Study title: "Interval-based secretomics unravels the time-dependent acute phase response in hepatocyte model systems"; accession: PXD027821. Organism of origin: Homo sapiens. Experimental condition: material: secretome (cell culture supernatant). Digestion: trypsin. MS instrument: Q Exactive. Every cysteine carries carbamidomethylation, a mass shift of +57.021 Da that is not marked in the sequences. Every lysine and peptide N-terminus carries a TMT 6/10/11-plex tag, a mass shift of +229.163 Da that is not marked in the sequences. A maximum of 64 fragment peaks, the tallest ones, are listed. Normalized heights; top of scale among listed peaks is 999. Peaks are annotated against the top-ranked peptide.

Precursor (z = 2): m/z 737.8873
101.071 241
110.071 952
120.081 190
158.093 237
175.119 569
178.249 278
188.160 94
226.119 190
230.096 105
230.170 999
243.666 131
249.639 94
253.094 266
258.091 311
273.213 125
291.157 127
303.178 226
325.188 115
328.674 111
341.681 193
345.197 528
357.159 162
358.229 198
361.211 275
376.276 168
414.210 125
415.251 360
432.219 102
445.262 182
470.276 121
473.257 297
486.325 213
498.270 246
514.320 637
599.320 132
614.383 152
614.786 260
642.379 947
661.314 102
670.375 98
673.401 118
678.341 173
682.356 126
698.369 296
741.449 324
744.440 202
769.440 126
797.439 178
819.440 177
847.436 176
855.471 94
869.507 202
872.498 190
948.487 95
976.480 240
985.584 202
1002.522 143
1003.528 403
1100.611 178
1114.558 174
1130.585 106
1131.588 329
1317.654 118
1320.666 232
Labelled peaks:
101.071	imm(Q)
120.081	imm(F)
158.093	y1-NH3
175.119	y1
230.170	whole tag
345.197	b1
445.262	a2
473.257	b2
661.314	y5-NH3
670.375	a4
678.341	y5
698.369	b4
769.440	a5
797.439	b5
1002.522	y8
1130.585	y9
Ranking:
1. DQPQVPCVFR, 99%
Formula: C62[13C]4H104N17[15N]O18S | Precursor error: -0.1 ppm | Share of listed intensity explained: 29% | Cleavages seen: 5 of 9 | From protein: Arylamine N-acetyltransferase 1 (NAT1, P18440) | Taxon: Homo sapiens | Observed mass: 1473.760 Da | Residues whose order the peaks leave open: P3-Q4, P6-F9